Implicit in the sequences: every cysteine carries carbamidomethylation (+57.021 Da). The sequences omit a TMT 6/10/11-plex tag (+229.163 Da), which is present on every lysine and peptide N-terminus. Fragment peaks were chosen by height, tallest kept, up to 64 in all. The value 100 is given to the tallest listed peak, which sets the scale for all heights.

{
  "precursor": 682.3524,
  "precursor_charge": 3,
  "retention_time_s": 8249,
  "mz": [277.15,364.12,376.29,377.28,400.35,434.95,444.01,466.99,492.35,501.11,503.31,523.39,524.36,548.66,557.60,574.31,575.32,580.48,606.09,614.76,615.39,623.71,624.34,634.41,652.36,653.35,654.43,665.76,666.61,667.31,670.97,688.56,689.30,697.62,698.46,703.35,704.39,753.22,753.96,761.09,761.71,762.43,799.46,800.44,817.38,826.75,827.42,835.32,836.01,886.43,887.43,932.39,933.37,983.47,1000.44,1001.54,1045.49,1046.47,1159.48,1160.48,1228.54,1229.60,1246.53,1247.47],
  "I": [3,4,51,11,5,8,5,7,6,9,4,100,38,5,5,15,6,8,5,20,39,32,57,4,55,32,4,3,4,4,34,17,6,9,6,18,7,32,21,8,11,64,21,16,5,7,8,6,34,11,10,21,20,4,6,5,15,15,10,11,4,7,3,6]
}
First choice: CLAEGGDLNSFEFK
Match probability: 0.99
Modified residues: only the fixed ones | Elemental formula: C85[13C]8H143N19[15N]2O28S | Calculated monoisotopic mass: 2044.0341 Da | Share of listed intensity explained: 47% | Backbone bonds with an ion: 11 of 13 | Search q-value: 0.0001 | From protein: Protein lin-9 homolog (LIN9, Q5TKA1) | Location: 476-489 | Taxon: Homo sapiens | Precursor neutral mass: 2044.035 Da
Identified fragments:
- y(2) or b(8)²⁺, 523.39
- y(3), 652.36
- y(1), 376.29
- b(10)²⁺, 623.71
- b(7), 932.39
- y(4), 799.46
- y(8)²⁺ or b(10)-H2O²⁺, 614.76
- b(4), 703.35
- b(11)-H2O²⁺, 688.56
- b(3), 574.31
- b(8), 1045.49
- y(5), 886.43
- y(1)+i, 377.28
- b(12)²⁺, 761.71
- b(9), 1159.48
- b(11)²⁺, 697.62
- b(9)²⁺, 580.48
- b(4)+i, 704.39
- b(10)-NH3, 1229.60
- b(3)+i, 575.32
- y(6), 1000.44
- b(13)²⁺, 835.32
- y(4)²⁺, 400.35
- b(6), 817.38
- b(2), 503.31
- y(6)-NH3, 983.47
- b(10), 1246.53

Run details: The sample was taken from Homo sapiens. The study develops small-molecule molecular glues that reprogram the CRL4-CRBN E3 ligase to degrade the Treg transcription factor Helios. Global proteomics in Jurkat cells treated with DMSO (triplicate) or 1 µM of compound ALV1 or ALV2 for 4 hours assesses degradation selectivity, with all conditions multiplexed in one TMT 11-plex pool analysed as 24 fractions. Sample details: run type: fraction series; strain: Jurkat; material: cells; health: T-cell acute lymphoblastic leukemia cell line; time: 4 hours; tmt channels: vehicle (DMSO) x3, ALV1 1 µM, ALV2 1 µM; fraction: 6. The peptides come from proteins digested with trypsin. The measurements used Orbitrap Fusion Lumos as the mass spectrometer and CID for fragmentation. Fragment tolerance: 0.5 m/z.